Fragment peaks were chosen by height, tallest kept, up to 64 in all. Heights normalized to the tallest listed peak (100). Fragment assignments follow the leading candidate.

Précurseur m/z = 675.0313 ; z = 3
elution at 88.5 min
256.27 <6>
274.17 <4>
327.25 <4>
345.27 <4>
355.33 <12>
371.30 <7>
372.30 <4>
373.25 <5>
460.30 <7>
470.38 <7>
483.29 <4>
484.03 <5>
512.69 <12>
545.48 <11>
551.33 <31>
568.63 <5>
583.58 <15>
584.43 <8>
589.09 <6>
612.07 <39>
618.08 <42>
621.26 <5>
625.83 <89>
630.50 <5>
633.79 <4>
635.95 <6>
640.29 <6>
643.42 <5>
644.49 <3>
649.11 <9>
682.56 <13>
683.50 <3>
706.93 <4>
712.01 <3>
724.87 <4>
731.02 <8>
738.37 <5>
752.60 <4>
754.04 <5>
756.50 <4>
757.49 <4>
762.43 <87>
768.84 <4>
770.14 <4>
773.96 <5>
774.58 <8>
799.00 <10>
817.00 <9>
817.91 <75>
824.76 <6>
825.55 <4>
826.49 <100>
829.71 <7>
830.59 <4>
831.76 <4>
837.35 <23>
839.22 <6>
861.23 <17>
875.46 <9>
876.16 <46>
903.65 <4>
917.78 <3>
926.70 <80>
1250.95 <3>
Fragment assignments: 371.30 (y(3)) | 470.38 (y(4)) | 583.58 (y(5)) | 682.56 (y(6)) | 829.71 (y(7)) | 512.69 (y(9)²⁺) | 625.83 (y(11)²⁺) | 551.33 (y(14)³⁺) | 875.46 (y(15)²⁺) | 618.08 (y(16)³⁺) | 274.17 (b(3)) | 373.25 (b(4)) | 774.58 (b(7)) | 817.00 (y(14)-H2O²⁺) | 256.27 (b(3)-H2O) | 355.33 (b(4)-H2O) | 483.29 (b(5)-H2O) | 643.42 (b(6)-H2O) | 756.50 (b(7)-H2O) | 683.50 (y(6) iso1) | 830.59 (y(7) iso1)
Candidates, best first:
1) TATVQC[+57.0215]LPEGHFVLVVPR, 99%
Formula: C91H147N25O25S
Precursor error: +0.0 ppm
Share of listed intensity explained: 31%
Cleavages seen: 10 of 17
Protein: Zona pellucida glycoprotein 1 (ZP1, A0A8V0Z7G6)
Residues: 687-704
Species: Gallus gallus
Measured neutral mass: 2022.072 Da
Cleavage: one end was not made by the enzyme
Order not shown by the fragments: T1-A2, Q5-L7, P8-E9, G10-H11, V16-R18

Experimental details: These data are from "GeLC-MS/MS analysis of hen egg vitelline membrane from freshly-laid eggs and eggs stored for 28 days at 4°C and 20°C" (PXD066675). Taxonomy: Gallus gallus. The study asks how the proteome of the hen egg vitelline membrane changes during 28 days of egg storage at 4 °C and at 20 °C. Membranes from freshly laid eggs and from stored eggs were pooled (six pools of four eggs per condition) and analysed by label-free GeLC-MS/MS in technical triplicate. The sample: strain: Lohmann Tradition laying hens; material: egg vitelline membrane; time: 28 days storage; treatment: storage at 20 °C. Proteins were digested with trypsin. The instrument used was LTQ Orbitrap Velos. Fragments were measured at unit resolution, so match them within 0.5 m/z.